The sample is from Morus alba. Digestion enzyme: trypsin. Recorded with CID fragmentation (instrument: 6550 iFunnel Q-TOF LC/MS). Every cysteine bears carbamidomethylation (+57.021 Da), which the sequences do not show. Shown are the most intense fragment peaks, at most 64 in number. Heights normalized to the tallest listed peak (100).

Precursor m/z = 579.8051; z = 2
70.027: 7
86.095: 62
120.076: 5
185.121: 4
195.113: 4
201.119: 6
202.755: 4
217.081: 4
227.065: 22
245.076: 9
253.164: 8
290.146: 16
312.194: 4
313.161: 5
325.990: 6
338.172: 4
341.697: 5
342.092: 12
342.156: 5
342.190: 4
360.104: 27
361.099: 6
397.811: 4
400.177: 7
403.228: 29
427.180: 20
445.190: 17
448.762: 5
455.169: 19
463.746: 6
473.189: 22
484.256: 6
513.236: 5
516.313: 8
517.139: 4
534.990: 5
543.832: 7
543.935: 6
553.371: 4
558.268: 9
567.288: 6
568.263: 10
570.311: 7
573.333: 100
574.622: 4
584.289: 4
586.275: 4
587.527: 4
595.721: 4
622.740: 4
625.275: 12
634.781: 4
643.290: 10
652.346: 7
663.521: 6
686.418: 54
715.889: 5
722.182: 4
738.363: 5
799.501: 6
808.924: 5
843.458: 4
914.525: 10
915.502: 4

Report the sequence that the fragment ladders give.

The 2+ precursor ion, m/z 579.8051, has neutral mass 1157.596 Da.

y ladder, read from the C-terminal end, beginning with water plus a proton (19.018):
y2 290.146: +271.128 = tentatively D + R, order unknown
y3 403.228: +113.082 = L/I
y4 516.313: +113.085 = L/I
y5 573.333: +57.020 = G
y6 686.418: +113.085 = L/I
y7 799.501: +113.083 = L/I
y8 914.525: +115.024 = D
How far from the last y ion to MH+? 244.08 = tentatively D + E, or M(+15.99) + P, order unknown

The b ladder begins at 1.007 (a proton) and is read from the N-terminus:
b2 245.076: +244.069 = tentatively D + E, or M(+15.99) + P, order unknown
b3 360.104: +115.028 = D
b4 473.189: +113.085 = L/I
b5 586.275: +113.086 = L/I
b6 643.290: +57.015 = G

Putting the steps together: [244.069]DLLGLL[271.128]. This is not a full sequence. Leu and Ile weigh the same, so both are written L.

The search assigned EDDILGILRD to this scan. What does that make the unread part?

244.069: ED, 244.070 by calculation
271.128: RD, 271.128 by calculation
Total: 1157.593 Da calculated, 1157.596 Da from the precursor.

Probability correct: 99%
Fragment annotation: 86.095 [immonium L/I]; 217.081 [a2]; 227.065 [b2-H2O]; 245.076 [b2]; 290.146 [y2]; 342.092 [b3-H2O]; 360.104 [b3]; 403.228 [y3]; 445.190 [a4]; 448.762 [y8-H2O++]; 473.189 [b4]; 516.313 [y4]; 568.263 [b5-H2O]; 573.333 [y5]; 586.275 [b5]; 625.275 [b6-H2O]; 643.290 [b6]; 686.418 [y6]; 738.363 [b7-H2O]; 799.501 [y7]; 914.525 [y8]